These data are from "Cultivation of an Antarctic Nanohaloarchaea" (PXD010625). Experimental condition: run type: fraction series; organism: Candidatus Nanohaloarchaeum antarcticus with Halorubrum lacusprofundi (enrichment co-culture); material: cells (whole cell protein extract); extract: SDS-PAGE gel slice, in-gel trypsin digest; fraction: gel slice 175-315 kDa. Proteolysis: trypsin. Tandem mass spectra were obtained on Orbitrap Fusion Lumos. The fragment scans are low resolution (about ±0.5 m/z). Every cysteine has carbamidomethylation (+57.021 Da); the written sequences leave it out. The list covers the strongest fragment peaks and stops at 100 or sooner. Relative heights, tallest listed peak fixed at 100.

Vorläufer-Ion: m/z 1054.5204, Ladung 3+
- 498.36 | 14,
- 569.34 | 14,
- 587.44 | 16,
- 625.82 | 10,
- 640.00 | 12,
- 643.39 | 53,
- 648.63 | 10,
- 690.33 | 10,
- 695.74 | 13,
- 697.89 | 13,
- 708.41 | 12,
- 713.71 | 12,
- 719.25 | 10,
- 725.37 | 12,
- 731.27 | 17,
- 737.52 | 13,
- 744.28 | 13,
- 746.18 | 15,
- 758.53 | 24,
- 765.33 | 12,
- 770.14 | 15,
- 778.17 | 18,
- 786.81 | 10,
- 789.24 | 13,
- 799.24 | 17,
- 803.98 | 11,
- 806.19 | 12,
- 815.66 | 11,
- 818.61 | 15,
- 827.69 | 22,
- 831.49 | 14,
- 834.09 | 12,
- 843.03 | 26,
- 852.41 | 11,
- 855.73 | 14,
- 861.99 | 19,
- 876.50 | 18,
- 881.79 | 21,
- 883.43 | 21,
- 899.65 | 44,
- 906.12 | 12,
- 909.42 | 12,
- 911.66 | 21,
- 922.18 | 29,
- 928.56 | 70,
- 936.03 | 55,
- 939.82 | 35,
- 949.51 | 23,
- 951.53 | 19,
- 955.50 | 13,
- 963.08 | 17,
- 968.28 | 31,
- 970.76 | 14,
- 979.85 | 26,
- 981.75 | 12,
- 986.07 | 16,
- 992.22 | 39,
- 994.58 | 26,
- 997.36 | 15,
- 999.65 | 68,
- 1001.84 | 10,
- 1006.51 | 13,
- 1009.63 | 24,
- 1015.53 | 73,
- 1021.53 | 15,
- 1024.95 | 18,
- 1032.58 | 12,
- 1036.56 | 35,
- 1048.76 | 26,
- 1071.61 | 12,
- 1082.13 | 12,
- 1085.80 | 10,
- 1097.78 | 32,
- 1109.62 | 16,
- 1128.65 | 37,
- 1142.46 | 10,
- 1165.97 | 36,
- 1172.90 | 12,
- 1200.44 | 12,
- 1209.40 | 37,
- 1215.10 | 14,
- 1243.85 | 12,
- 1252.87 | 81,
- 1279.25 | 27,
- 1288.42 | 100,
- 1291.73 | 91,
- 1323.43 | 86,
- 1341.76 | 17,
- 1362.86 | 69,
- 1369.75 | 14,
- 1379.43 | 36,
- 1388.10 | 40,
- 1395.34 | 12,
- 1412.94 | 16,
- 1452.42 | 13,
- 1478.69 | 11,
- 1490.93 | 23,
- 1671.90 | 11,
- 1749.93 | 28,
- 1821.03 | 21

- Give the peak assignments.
  643.39 = y6, 758.53 = y7 +D, 928.56 = y9 +GL, 999.65 = y10 +A, 1128.65 = y11 +E, 1291.73 = y12 +Y, 1362.86 = y13 +A, 1490.93 = y14 +K, 1749.93 = y17 +GSD, 1821.03 = y18 +A, 1165.97 = y23++, 1209.40 = y24++ +S, 1252.87 = y25++ +S, 1288.42 = y26++ +A, 992.22 = y31+++, 587.44 = b7, 1341.76 = b15, 1671.90 = b19, 936.03 = b21++ +KA, 1082.13 = b23++ +YE, 569.34 = b7-H2O, 498.36 = y5-NH3 or b6-H2O, 1388.10 = b30++ or y28++, 1048.76 = precursor-H2O+++

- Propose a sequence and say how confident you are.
  TSAGAQAASSHTGTLAGSDKAYEAGLDQAGVIR (confident)